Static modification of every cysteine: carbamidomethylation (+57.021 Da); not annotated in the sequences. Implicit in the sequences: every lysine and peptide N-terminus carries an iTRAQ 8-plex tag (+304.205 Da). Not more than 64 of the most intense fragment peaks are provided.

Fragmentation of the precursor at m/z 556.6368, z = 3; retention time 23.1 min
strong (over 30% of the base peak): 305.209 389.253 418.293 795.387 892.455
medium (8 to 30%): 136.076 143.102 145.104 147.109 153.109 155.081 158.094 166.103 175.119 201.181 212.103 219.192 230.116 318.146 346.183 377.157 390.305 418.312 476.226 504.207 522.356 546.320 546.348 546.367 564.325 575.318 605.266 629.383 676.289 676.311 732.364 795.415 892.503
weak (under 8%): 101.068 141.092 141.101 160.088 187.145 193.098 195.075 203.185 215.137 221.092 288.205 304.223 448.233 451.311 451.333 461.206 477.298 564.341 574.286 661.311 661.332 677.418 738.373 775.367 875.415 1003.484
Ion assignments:
158.094	y1-NH3
175.119	y1
346.183	y3
461.206	y4
477.298	b2
546.320	b3-H2O
564.325	b3
574.286	y5
661.332	y6
677.418	b4
732.364	y7
Rank 1: TASLTSAASIDGNR
Match confidence: probable, 90%
Competing matches: none close
Modifications: only the fixed ones
Monoisotopic mass: 1666.8793 Da
Precursor error: +5.6 ppm
Matched intensity: 13%
Protein: NDRG family member 2 (NDRG2, A0ABI7Y0K3)
Protein positions: 350-363
Residues the ladder does not order: T1-A2, T5-A7, G12-N13

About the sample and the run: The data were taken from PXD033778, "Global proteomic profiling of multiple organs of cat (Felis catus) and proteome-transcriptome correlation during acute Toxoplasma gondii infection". Organism: Felis catus. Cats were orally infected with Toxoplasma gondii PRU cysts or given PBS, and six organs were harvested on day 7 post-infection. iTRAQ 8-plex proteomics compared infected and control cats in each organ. Sample conditions: time: 7 days post-infection. For digestion, trypsin was used. Mass spectrometer: TripleTOF 5600.